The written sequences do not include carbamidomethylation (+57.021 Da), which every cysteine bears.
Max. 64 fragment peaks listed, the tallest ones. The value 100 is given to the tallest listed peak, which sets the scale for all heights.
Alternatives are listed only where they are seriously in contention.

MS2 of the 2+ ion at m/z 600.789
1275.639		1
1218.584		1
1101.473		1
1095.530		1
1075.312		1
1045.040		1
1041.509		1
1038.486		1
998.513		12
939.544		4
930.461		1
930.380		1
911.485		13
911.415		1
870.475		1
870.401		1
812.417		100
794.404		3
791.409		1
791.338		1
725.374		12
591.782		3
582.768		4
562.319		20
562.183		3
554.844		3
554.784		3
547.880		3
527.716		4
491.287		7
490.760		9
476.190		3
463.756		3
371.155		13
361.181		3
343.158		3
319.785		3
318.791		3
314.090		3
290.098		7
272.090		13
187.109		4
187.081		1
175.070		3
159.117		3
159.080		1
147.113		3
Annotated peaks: 147.11 (y1), 491.29 (y5), 562.32 (y6), 725.37 (y7), 812.42 (y8), 911.49 (y9), 998.51 (y10), 290.10 (b3), 476.19 (b5), 794.40 (y8-H2O), 490.76 (y10-H2O(2+)), 272.09 (b3-H2O), 371.16 (b4-H2O), 175.07 (a2), 591.78 (prec-H2O(2+)), 187.11 (internal SV)
Possible peptides:
  DSSVSYASAVSK (very strong)
Modified residues: none; Theoretical neutral mass: 1199.5670 Da; Bond coverage: 7 of 11; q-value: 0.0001; Protein match: Uncharacterized protein (CEY00_Acc29198, A0A2R6PIY8); Residues: 277-288; Species: Actinidia chinensis; Observed mass: 1199.563 Da; Stretches of unproven order: D1-S2, S8-S11

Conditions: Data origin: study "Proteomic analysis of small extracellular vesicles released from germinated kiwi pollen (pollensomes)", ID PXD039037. This sample is of Actinidia chinensis origin. Sample details: material: extracellular vesicles from pollen; treatment: germinated pollen; medium: germination medium (10% sucrose, boric acid, calcium nitrate). Peptides were generated by digestion with trypsin. Mass spectrometer used: TripleTOF 6600.